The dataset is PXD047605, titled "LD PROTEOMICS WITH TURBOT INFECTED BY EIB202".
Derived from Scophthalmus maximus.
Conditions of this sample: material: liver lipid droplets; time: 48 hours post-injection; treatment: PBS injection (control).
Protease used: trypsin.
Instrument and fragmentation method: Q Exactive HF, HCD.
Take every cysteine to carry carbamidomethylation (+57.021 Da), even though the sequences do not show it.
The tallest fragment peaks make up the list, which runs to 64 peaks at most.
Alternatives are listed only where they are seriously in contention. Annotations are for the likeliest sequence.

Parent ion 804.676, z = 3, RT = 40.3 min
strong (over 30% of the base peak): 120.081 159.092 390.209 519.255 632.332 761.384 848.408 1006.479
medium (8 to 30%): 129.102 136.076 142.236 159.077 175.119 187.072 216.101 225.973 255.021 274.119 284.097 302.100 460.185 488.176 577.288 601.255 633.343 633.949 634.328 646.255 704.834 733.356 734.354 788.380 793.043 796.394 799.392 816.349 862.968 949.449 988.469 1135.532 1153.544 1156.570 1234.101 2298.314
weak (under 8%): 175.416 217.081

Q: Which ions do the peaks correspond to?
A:
* 120.081 = imm. F
* 159.077 = a2
* 159.092 = imm. W
* 175.119 = y1
* 187.072 = b2
* 217.081 = SE internal
* 274.119 = WS internal
* 302.100 = b3
* 390.209 = y3
* 460.185 = a4
* 488.176 = b4
* 519.255 = y4
* 577.288 = y10^2+
* 632.332 = y5
* 704.834 = y13^2+
* 733.356 = y14^2+
* 761.384 = y6
* 788.380 = y15-H2O^2+
* 848.408 = y7
* 949.449 = y8
* 988.469 = y9-H2O
* 1006.479 = y9
* 1135.532 = y10-H2O
* 1153.544 = y10

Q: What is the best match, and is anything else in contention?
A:
1) GEDWSDEQGPSAFGTSELESQR: confident, 99%

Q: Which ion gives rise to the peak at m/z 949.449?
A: The m/z 949.449 peak is y8, meaning the last 8 residues (TSELESQR), charge 1+.